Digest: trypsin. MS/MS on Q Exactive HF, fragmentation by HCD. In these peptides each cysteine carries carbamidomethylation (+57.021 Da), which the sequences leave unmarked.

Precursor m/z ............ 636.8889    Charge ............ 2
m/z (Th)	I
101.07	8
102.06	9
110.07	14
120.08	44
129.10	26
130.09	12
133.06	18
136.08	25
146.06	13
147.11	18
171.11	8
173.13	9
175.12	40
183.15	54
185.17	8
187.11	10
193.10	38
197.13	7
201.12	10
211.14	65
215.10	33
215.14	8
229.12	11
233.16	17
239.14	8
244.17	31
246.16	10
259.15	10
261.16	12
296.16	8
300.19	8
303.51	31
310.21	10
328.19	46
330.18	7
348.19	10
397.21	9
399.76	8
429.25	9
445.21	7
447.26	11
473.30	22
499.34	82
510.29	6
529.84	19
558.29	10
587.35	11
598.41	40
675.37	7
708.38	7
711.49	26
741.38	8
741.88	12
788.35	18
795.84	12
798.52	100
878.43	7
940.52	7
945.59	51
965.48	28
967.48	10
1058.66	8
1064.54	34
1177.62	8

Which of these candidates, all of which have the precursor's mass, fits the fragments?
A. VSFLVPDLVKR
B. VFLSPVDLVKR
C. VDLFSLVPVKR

Result: C, VDLFSLVPVKR.

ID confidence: 99%
Annotated peaks: 120.08 (immonium F), 173.13 (internal SL-CO), 175.12 (y1), 187.11 (a2), 197.13 (internal VP), 201.12 (internal SL), 215.10 (b2), 229.12 (internal DL), 233.16 (internal LF-CO), 261.16 (internal LF), 300.19 (a3), 310.21 (internal LVP), 328.19 (b3), 330.18 (internal LFS-H2O), 348.19 (internal LFS), 399.76 (y7(2+)), 447.26 (internal FSLV), 473.30 (y8(2+)), 499.34 (y4), 529.84 (y9(2+)), 587.35 (y10(2+)), 598.41 (y5), 675.37 (b6), 711.49 (y6), 798.52 (y7), 945.59 (y8), 1058.66 (y9)